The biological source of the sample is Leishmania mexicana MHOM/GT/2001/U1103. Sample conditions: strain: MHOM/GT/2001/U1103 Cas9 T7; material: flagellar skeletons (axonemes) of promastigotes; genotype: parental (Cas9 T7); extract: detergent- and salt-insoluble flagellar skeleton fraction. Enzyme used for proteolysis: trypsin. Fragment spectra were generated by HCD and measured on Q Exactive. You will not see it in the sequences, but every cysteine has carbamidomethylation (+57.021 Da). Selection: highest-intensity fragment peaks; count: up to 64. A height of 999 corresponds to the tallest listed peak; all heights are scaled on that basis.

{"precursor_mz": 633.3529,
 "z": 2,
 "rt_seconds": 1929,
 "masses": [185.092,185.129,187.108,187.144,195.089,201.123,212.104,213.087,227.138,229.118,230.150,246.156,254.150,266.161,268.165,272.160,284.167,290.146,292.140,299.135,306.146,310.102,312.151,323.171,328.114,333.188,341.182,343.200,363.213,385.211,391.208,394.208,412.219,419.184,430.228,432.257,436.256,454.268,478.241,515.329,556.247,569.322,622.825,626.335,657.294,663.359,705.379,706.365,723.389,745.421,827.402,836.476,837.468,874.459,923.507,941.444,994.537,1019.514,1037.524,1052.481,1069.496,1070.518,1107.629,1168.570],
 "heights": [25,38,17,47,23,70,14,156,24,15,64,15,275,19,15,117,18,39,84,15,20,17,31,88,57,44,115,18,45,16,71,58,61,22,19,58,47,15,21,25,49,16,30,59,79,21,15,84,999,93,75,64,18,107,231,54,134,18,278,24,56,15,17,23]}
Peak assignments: {"246.156": "y2 +AR", "333.188": "y3 +S", "432.257": "y4 +V", "569.322": "y5 +H", "626.335": "y6 +G", "723.389": "y7 +P", "836.476": "y8 +I", "923.507": "y9 +S", "994.537": "y10 +A", "1107.629": "y11 +L", "272.160": "b3 +ASL", "343.200": "b4 +A", "430.228": "b5 +S", "705.379": "y7-H2O", "706.365": "y7-NH3", "254.150": "b3-H2O", "412.219": "b5-H2O", "185.129": "LA internal", "187.108": "VS internal", "195.089": "GH internal", "201.123": "SL internal", "268.165": "IPG internal", "292.140": "PGH internal", "391.208": "PGHV internal", "478.241": "PGHVS internal"}
Candidate: ASLASIPGHVSAR, probability 99%
Modifications: none | Theoretical neutral mass: 1264.6888 Da | Explained intensity: 57% | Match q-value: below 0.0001 | Source protein: Uncharacterized protein (LMXM_27_2170, E9AZC3) | Protein positions: 575-587 | Taxon: Leishmania mexicana | Neutral mass: 1264.691 Da